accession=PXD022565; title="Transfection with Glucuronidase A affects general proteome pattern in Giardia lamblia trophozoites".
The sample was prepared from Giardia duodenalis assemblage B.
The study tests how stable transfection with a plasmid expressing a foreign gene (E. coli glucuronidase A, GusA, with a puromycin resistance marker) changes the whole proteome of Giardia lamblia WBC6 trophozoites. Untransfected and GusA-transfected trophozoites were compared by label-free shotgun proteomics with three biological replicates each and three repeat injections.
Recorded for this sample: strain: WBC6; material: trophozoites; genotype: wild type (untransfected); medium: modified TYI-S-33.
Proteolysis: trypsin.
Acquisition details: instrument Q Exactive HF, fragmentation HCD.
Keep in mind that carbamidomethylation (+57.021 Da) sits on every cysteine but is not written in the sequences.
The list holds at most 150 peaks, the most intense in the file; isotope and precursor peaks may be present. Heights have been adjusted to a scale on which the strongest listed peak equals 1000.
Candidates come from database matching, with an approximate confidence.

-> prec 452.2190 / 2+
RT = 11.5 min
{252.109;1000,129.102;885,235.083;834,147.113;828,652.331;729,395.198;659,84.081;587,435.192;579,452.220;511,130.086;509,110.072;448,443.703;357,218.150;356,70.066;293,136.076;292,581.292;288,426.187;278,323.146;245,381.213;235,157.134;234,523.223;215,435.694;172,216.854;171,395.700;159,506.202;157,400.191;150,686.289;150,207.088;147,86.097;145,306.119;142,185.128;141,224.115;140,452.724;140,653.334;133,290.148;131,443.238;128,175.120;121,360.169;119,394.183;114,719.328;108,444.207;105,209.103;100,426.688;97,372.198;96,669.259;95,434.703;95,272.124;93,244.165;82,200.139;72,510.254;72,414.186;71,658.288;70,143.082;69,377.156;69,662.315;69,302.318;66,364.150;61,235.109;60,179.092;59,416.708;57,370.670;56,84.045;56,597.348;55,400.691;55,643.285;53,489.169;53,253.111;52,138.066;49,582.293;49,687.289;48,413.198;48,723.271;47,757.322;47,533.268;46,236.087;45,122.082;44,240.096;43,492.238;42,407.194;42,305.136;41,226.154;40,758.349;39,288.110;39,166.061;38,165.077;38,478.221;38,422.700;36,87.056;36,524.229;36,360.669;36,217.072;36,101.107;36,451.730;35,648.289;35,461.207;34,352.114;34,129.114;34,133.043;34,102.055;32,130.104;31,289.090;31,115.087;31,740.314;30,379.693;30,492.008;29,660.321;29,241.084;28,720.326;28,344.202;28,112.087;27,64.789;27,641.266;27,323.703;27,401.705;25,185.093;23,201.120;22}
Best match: NHAAEYAK
Certainty: 0.99
Formula: C39H58N12O13
Error: -1.3 ppm
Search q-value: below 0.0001
Taxon: Giardia duodenalis
Observed mass: 902.423 Da
Fragment assignments: imm(E-H2O) 84.05; imm(K-NH3) 84.08; a(1) 87.06; imm(K) 101.11; imm(E) 102.06; imm(H) 110.07; int AA-CO 115.09; y(1)-H2O 129.10; y(1)-NH3 130.09; y(1)-H2O 13C 130.10; imm(Y) 136.08; int AA 143.08; y(1) 147.11; y(2)-H2O 200.14; y(2)-NH3 201.12; int HA 209.10; y(2) 218.15; a(2) 224.12; b(2)-NH3 235.08; int YA 235.11; b(2)-NH3 13C 236.09; b(2) 252.11; b(2) 13C 253.11; int AAE 272.12; b(3)-H2O 305.14; b(3)-NH3 306.12; b(3) 323.15; int AEY 364.15; b(4)-NH3 377.16; y(3) 381.21; b(4) 394.18; y(7)++ 395.20; y(7)++ 13C 395.70; precursor-NH3++ 443.70; precursor-NH3++ 13C 444.21; precursor++ 452.22; precursor++ 13C 452.72; b(5)-NH3 506.20; y(4) 510.25; b(5) 523.22; b(5) 13C 524.23; y(5) 581.29; y(5) 13C 582.29; y(6) 652.33; y(6) 13C 653.33; b(6)-NH3 669.26; b(6) 686.29; b(6) 13C 687.29; b(7) 757.32